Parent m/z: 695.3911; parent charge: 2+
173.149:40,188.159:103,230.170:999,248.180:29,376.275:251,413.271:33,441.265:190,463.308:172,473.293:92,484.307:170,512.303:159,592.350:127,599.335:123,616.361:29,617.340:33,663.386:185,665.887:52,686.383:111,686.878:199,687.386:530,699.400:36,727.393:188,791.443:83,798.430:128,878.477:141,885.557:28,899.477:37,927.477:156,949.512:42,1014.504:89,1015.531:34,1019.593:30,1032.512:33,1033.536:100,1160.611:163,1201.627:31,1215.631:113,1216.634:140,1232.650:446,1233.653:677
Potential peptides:
* (tmt)-PNASQAESK(tmt), 99%
Modified residues: a TMT 6/10/11-plex tag on the N-terminus and a TMT 6/10/11-plex tag on K9; Molecular formula: C53[13C]8H102N14[15N]2O20; Monoisotopic mass: 1388.7665 Da; Share of listed intensity explained: 57%; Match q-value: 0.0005; Protein's organism: Homo sapiens; Observed mass: 1388.768 Da; Order not fixed by the main ion series: P1-N2
Explained peaks: 376.275 y1+, 463.308 y2+, 592.350 y3+, 663.386 y4+, 791.443 y5+, 878.477 y6+, 949.512 y7+, 441.265 b2+, 512.303 b3+, 599.335 b4+, 727.393 b5+, 798.430 b6+, 927.477 b7+, 1014.504 b8+, 413.271 a2+, 484.307 a3+, 699.400 a5+, 899.477 a7+, 686.383 precursor-H2O++, 686.878 precursor-NH3++, 230.170 cleaved tag

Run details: The sample under study is from Homo sapiens. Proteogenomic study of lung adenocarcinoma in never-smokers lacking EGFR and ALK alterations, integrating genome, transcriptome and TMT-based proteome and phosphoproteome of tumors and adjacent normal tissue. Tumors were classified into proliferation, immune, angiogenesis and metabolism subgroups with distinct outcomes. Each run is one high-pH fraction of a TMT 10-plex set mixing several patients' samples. Sample details: material: lung tissue; clinical group: never-smoker lung adenocarcinoma without EGFR or ALK alteration; extract: tryptic peptides, high-pH reversed-phase fraction, global proteome; fraction: 9. For digestion, trypsin was used. Acquired on Q Exactive with HCD.